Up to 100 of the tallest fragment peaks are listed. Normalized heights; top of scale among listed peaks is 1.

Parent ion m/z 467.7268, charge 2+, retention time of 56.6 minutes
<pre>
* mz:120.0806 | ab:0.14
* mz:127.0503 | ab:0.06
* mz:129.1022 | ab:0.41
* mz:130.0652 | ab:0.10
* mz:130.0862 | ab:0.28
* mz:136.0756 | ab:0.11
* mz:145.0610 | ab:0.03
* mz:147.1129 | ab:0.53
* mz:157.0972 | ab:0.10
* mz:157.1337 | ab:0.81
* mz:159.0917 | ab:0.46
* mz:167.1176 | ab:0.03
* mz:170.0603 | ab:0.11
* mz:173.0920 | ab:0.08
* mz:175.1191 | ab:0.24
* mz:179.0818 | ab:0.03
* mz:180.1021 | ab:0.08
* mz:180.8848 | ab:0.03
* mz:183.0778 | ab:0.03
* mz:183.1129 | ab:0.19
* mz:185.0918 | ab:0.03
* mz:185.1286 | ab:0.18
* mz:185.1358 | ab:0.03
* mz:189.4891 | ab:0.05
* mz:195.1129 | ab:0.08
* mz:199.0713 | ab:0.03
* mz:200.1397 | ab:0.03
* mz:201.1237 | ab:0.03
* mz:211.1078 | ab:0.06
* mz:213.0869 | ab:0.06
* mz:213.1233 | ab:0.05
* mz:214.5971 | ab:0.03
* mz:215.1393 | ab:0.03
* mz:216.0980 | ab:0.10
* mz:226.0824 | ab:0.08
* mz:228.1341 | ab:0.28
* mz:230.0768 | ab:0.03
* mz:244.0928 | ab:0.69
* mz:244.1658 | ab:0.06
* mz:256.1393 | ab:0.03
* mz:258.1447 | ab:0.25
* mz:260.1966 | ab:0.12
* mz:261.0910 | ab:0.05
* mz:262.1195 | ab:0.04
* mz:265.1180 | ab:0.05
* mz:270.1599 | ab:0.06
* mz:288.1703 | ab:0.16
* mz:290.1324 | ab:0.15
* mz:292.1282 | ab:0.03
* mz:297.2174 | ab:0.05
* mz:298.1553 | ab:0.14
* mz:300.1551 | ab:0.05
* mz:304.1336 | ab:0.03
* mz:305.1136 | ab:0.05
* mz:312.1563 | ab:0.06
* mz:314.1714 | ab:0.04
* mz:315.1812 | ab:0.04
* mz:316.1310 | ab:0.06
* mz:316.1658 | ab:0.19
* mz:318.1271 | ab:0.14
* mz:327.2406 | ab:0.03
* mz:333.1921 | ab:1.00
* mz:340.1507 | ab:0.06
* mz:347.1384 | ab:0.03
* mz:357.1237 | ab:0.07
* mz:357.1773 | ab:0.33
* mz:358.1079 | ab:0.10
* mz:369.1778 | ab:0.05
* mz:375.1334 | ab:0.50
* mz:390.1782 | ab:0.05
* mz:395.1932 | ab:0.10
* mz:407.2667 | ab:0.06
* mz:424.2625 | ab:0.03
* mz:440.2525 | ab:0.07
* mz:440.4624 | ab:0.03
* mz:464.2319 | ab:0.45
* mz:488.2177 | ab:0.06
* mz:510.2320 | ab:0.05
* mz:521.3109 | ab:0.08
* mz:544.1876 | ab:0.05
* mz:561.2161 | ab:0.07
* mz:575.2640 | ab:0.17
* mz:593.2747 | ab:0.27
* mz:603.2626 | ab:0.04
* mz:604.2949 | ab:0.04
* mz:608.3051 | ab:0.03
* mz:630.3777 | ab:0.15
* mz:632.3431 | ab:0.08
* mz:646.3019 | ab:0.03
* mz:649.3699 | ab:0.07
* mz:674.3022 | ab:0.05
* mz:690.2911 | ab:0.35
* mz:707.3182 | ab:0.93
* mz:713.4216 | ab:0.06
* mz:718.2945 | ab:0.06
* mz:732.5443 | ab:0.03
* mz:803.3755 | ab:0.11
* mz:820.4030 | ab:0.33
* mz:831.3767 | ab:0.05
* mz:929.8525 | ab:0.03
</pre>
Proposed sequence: (carb)-ALNEMWK - very strong, 99%
Mods: carbamylation on the N-terminus
Formula: C41H63N11O12S
Mass error: +1.3 ppm
Cleavages seen: 6 of 6
Precursor neutral mass: 933.439 Da
Residues whose order the peaks leave open: none
Fragment matches: y2 at 333.1921 | y5 at 707.3182 | y1 at 147.1129 | int NEM at 375.1334 | imm(W) at 159.0917 | y3 at 464.2319 | y1-18 at 129.1022 | y5-17 at 690.2911 | y6 at 820.4030 | int LNE at 357.1773 | b2 at 228.1341 | y1-17 at 130.0862 | y4 at 593.2747 | y2-17 at 316.1658 | y4-18 at 575.2640 | y6-17 at 803.3755 | int NEMW at 561.2161 | int NEM-18 at 357.1237 | int LNEM at 488.2177 | y2-18 at 315.1812 | a2 at 200.1397

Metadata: Organism of origin: Homo sapiens. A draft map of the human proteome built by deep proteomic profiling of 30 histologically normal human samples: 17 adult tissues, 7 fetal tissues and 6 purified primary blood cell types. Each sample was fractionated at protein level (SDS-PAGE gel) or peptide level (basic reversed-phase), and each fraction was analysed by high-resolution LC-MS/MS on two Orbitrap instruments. Recorded for this sample: clinical group: histologically normal; time: adult; material: monocytes; extract: basic reversed-phase peptide fractionation; method: basic reversed-phase fractionation, LTQ Orbitrap Elite; fraction: 12. Protein cleavage by trypsin. Peptides were fragmented with HCD.